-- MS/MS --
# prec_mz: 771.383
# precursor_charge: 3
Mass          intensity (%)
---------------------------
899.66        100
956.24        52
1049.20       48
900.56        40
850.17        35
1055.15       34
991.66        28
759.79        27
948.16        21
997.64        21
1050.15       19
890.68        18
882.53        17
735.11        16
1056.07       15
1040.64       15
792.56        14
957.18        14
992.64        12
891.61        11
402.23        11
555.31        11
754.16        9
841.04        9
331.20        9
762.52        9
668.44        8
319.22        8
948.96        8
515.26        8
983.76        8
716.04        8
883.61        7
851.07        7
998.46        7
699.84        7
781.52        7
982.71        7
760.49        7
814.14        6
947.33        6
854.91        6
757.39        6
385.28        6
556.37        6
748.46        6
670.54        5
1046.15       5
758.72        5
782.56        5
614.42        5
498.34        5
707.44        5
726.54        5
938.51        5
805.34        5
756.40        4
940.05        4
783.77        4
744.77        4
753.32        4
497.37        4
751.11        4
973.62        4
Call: TNDAIVDDEKNNTTLIHVN(+0.98)GK
Reliability: firm
PTMs: deamidation on N19 | Formula: C96H158N28O38 | Monoisotopic mass: 2311.1292 Da | Share of listed intensity explained: 61% | Cleavages seen: 15 of 20 | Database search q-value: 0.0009 | Order not fixed by the main ion series: T1-N2, K10-T13, G20-K21
Annotation:
y(3): 319.22
y(5): 555.31
y(6): 668.44
y(7): 781.52
y(8): 882.53
y(12)++: 670.54
y(13)++: 735.11
y(14)++: 792.56
y(15)++: 850.17
y(16)++: 899.66
y(17)++: 956.24
y(18)++: 991.66
y(19)++: 1049.20
b(3): 331.20
b(4): 402.23
b(5): 515.26
b(6): 614.42
b(9): 973.62
b(13)++: 716.04
b(17)++: 948.16
b(18)++: 997.64
b(19)++: 1055.15
y(15)-H2O++: 841.04
y(16)-H2O++: 890.68
b(5)-H2O: 497.37
b(5)-NH3: 498.34
y(8) iso1: 883.61

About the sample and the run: Organisms in this study: Bathymodiolus thermophilus and Bathymodiolus azoricus. Sample details: material: gill tissue. Digested with trypsin. Fragment masses are of low resolution, good to about 0.5 m/z.